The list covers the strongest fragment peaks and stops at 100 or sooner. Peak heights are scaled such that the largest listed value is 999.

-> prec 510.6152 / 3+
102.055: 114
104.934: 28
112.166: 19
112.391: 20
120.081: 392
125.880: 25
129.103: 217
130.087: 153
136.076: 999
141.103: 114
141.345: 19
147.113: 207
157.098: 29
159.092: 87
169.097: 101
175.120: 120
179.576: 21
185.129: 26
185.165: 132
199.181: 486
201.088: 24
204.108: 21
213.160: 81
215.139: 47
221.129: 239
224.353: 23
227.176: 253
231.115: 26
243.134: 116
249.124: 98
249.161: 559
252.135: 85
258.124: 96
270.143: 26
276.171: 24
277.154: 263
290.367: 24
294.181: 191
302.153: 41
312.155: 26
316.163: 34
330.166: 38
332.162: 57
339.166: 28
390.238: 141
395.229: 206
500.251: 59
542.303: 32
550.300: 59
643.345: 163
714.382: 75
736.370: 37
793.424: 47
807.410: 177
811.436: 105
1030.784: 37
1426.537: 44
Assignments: y1 +K = 147.113, y2 +F = 294.181, y3 +T = 395.229, y4 +F = 542.303, y5 +T = 643.345, y6 +A = 714.382, y7 +P = 811.436, b2 +LI = 227.176, b3 +Y = 390.238, y1-H2O = 129.103, y1-NH3 = 130.087, y2-H2O = 276.171, y2-NH3 = 277.154, y7-H2O = 793.424, a2 = 199.181, internal-PA-CO = 141.103, internal-PA = 169.097, internal-LE-CO = 215.139, internal-TF-CO = 221.129, internal-TF-H2O = 231.115, internal-LE = 243.134, internal-TF = 249.124, internal-PAT-H2O = 252.135, internal-PAT = 270.143, internal-LES-H2O = 312.155, internal-LES = 330.166, immonium E = 102.055, immonium F = 120.081, immonium Y = 136.076
Sequence: LIYLESPATFTFK 99%
Chemical formula: C75H112N14O20
Calculated monoisotopic mass: 1528.8177 Da
Intensity explained: 72%
Cleavages seen: 9 of 12
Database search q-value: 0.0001
Observed mass: 1528.824 Da

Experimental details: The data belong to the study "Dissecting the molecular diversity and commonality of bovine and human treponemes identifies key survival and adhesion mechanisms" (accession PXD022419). Sample conditions: material: cell pellet. Peptides were generated by digestion with trypsin. Mass spectrometer used: Q Exactive.